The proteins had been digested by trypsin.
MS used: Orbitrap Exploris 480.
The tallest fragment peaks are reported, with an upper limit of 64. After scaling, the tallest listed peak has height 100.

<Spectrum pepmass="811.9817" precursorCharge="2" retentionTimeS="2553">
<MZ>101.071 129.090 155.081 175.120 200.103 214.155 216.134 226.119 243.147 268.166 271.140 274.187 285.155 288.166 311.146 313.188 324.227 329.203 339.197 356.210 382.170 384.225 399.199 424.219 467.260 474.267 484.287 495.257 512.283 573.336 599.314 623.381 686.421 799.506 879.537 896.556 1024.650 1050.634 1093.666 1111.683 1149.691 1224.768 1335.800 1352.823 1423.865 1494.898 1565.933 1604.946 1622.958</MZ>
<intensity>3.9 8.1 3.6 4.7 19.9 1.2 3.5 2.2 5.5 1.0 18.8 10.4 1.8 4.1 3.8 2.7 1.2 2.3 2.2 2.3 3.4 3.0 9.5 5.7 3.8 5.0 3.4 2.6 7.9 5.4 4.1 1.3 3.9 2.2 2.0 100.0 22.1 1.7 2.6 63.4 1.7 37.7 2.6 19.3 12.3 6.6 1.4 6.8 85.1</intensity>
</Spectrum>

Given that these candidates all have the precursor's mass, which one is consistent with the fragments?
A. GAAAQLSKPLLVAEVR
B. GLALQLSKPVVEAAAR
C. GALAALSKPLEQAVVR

The answer is A.

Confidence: 0.99
Interpreted peaks: 896.556 is y8, 1622.958 is p, 1111.683 is y10, 1224.768 is y11, 1024.650 is y9, 200.103 is b3, 1352.823 is y12, 271.140 is b4, 1423.865 is y13, 274.187 is y2, 399.199 is b5, 512.283 is b6, 1494.898 is y14, 243.147 is a4, 573.336 is y5, 474.267 is y4, 175.120 is y1, 599.314 is b7, 101.071 is a2, 686.421 is y6, 216.134 is internal SK, 382.170 is b5-NH3, 484.287 is a6, 384.225 is internal AAQL, 313.188 is internal AQL, 1335.800 is y12-NH3, 1093.666 is y10-H2O, 495.257 is b6-NH3, 799.506 is y7, 879.537 is y8-NH3, 1050.634 is b11, 1149.691 is b12, 1565.933 is y15, 623.381 is internal PLLVAE, 324.227 is internal PLL